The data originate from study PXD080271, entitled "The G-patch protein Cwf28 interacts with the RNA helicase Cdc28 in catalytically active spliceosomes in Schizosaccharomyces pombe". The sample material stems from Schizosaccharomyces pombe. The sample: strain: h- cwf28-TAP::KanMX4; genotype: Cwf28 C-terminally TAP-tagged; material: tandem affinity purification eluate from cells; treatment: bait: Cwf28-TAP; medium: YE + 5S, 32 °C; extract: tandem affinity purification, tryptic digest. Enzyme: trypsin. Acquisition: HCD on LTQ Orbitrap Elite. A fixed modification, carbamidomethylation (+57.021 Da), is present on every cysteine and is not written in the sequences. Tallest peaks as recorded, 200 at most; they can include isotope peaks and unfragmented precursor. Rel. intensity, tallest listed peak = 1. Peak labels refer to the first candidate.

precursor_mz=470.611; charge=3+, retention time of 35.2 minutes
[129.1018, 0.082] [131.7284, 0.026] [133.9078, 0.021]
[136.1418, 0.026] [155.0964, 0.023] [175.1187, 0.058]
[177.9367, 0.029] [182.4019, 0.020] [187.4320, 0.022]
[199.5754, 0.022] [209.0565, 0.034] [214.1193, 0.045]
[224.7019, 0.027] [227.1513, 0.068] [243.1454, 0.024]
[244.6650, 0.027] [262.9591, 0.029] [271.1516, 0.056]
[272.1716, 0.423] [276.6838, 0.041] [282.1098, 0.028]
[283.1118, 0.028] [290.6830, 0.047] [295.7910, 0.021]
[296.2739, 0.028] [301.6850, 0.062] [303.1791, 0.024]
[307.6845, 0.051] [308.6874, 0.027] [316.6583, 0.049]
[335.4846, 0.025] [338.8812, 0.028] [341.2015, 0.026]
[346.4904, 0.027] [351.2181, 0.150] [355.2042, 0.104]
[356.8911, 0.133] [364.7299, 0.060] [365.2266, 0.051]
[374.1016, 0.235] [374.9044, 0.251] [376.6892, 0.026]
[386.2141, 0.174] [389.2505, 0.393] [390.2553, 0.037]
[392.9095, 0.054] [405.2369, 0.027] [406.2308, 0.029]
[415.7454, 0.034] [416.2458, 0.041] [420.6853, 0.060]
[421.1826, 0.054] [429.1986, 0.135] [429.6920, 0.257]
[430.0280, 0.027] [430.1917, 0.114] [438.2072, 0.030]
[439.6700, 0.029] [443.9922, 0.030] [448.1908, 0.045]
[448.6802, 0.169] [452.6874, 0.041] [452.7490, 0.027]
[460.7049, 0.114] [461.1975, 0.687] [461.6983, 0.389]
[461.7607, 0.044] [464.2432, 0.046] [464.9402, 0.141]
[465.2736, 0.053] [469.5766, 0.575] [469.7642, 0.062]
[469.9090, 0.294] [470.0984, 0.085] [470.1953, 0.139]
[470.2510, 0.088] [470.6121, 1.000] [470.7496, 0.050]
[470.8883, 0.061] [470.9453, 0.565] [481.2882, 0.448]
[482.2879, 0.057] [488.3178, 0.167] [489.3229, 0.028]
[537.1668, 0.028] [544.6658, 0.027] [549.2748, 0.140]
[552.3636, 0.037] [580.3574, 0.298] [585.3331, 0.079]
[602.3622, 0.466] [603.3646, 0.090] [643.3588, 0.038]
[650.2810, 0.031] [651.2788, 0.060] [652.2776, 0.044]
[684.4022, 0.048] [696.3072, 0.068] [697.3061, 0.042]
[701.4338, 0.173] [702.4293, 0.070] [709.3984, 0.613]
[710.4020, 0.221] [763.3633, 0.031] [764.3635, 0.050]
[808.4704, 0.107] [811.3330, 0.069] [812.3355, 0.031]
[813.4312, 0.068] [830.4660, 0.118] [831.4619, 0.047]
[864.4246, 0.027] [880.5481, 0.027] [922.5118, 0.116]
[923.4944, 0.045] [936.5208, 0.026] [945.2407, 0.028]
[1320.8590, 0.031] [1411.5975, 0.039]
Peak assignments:
y4 389.2505
y5 488.3178
y5(2+) 244.6650
y6 602.3622
y6(2+) 301.6850
y7 701.4338
y7(2+) 351.2181
y8 830.4660
y8(2+) 415.7454
b2 271.1516
b4 481.2882
b5 580.3574
b5(2+) 290.6830
b6 709.3984
b6(2+) 355.2042
b7 808.4704
b8 922.5118
b8(2+) 461.7607
y1-18 129.1018
y6-17 585.3331
y7-17 684.4022
b8-18(2+) 452.7490
a5 552.3636
prec-17(3+) 464.9402
prec(3+) 470.6121
int(VN) 214.1193
int(GGK) 243.1454
y4 isotope 390.2553
prec-17(3+) isotope 465.2736
prec(3+) isotope 470.9453
b4 isotope 482.2879
y5 isotope 489.3229
y6 isotope 603.3646
b6 isotope 710.4020
y8 isotope 831.4619
First choice: NRPLVEVNVGGKK
Posterior probability: 99%
Formula: C61H108N20O18; Calculated monoisotopic mass: 1408.8150 Da; Bond coverage: 7 of 12; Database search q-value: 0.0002; Protein's organism: Schizosaccharomyces pombe; Residues the ladder does not order: N1-R2, P3-L4, G10-K13